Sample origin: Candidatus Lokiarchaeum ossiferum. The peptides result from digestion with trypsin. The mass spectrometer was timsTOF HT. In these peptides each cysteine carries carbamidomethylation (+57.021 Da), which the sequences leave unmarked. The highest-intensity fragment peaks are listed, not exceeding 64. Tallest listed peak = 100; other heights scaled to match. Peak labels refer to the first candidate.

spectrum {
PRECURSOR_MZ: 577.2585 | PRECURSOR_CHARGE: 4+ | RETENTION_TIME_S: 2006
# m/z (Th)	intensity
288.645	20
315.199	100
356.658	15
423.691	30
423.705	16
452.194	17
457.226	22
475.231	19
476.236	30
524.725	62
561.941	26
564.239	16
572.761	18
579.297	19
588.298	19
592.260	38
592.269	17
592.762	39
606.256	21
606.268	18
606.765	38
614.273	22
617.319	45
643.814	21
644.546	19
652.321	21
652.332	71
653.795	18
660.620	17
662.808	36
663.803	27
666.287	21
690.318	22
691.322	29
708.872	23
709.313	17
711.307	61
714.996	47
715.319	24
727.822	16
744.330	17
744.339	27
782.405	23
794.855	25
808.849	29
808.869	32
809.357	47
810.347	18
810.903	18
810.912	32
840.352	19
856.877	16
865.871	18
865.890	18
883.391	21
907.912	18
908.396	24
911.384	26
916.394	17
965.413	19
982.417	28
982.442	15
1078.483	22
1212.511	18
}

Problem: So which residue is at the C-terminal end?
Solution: Lysine (K)

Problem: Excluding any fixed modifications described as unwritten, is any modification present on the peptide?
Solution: No.

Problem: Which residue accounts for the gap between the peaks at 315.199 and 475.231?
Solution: The spacing comes out at 160.032. That corresponds to cysteine (C) with carbamidomethylation, residue mass 160.031.

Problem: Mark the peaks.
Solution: 315.199 y3+ +PAK; 475.231 y4+ +C; 288.645 y5++ +T; 690.318 y6+ +N; 982.442 y8+ +YE; 714.996 y17+++; 711.307 b5+; 606.256 b9++; 662.808 b10++ +L; 744.330 b11++ +Y; 808.849 b12++ +E; 865.871 b13++ +N; 916.394 b14++ +T; 965.413 y8-NH3+; 1078.483 y9-NH3+; 911.384 y15-H2O++; 653.795 b10-H2O++; 856.877 b13-H2O++; 572.761 prec-H2O++++; 564.239 internal RDEY; 809.357 b12++ 13C

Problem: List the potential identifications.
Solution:
1) YFRDEYEAHLYENTCPAK, high, 99%

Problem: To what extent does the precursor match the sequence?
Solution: Error in ppm: -2.6 (calculated m/z 577.2600).

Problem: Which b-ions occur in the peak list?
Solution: b5, b9, b10, b11, b12, b13 and b14.